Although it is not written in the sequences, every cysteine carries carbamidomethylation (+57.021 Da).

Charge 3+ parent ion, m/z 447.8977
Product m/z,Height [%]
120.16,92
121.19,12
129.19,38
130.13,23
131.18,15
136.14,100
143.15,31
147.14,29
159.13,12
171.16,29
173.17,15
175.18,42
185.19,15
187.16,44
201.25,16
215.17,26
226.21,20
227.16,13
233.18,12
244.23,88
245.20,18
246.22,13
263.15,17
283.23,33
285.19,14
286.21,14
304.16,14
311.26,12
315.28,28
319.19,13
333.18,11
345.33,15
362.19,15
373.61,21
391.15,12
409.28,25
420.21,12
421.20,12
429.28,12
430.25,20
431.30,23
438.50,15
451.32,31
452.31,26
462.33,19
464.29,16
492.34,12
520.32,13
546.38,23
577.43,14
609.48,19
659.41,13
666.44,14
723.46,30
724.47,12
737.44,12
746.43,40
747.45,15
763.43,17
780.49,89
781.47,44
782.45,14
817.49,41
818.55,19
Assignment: YFDVASLDQKR
Est. probability: 99%
Elemental formula: C60H92N16O19 | Monoisotopic mass: 1340.6725 Da | Backbone bonds with an ion: 8 of 10 | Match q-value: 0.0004
Peaks accounted for: 120.16 F immonium; 136.14 Y immonium; 175.18 y_1; 283.23 a_2; 285.19 y_2-H2O; 286.21 y_2-NH3; 311.26 b_2; 409.28 y_7++; 431.30 y_3; 520.32 b_9++; 546.38 y_4; 659.41 y_5; 746.43 y_6; 747.45 y_6 isotope; 817.49 y_7; 818.55 y_7 isotope

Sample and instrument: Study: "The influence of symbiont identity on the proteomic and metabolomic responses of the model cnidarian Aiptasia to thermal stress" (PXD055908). Sample source (organism): Exaiptasia diaphana. Recorded for this sample: material: host tissue fraction (symbionts removed). Protein cleavage by trypsin. Note that the data were acquired on Orbitrap Fusion Lumos with HCD fragmentation. Fragment m/z values are accurate only to about 0.5.